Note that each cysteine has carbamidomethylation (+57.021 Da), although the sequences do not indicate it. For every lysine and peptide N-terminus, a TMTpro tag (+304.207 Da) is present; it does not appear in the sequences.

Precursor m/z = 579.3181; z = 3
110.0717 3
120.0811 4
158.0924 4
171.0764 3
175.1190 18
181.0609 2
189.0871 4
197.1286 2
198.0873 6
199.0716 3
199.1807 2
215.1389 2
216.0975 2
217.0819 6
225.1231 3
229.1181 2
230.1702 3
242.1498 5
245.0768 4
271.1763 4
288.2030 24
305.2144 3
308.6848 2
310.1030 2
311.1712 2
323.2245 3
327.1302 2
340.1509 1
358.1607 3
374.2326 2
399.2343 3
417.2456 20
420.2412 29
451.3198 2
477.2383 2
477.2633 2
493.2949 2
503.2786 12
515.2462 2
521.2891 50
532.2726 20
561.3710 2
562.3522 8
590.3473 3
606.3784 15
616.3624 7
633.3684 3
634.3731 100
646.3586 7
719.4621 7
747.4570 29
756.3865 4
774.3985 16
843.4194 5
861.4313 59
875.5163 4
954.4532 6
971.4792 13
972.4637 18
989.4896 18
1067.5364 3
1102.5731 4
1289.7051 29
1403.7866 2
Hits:
* N[+0.9840]TLLQSELDELR, probability 99%
Chemical formula: C68[13C]7H127N17[15N]2O27; Calculated monoisotopic mass: 1734.9324 Da; Precursor error: +0.0 ppm; Explained intensity: 84%; Neutral mass: 1734.932 Da
Fragment annotation: 158.0924 y1-NH3 | 175.1190 y1 | 189.0871 int(SE-CO) | 197.1286 int(TL-H2O) | 198.0873 int(QS-H2O) | 199.0716 int(SE-H2O) | 215.1389 int(TL) | 216.0975 int(QS) | 217.0819 int(SE) | 229.1181 int(LD) | 242.1498 int(LQ) | 245.0768 int(DE) | 271.1763 y2-NH3 | 288.2030 y2 | 305.2144 cleaved tag | 340.1509 int(ELD-H2O) | 358.1607 int(ELD) | 399.2343 y3-H2O | 417.2456 y3 | 420.2412 b1 | 493.2949 a2 | 503.2786 b2-H2O | 515.2462 y4-NH3 | 521.2891 b2 | 532.2726 y4 | 606.3784 a3 | 616.3624 b3-H2O | 634.3731 b3 | 719.4621 a4 | 747.4570 b4 | 756.3865 y6-H2O | 774.3985 y6 | 843.4194 y7-H2O | 861.4313 y7 | 875.5163 b5 | 971.4792 y8-H2O | 972.4637 y8-NH3 | 989.4896 y8 | 1102.5731 y9

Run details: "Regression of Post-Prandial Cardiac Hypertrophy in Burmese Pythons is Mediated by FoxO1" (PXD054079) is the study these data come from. Sample from Python bivittatus. Conditions of this sample: material: heart ventricle tissue; mixed: pooled feeding timepoints (TMT multiplex). Digestion enzyme: trypsin. Run on Q Exactive HF-X. Where isotope peaks gave a fragment's charge, it was converted to its singly charged m/z.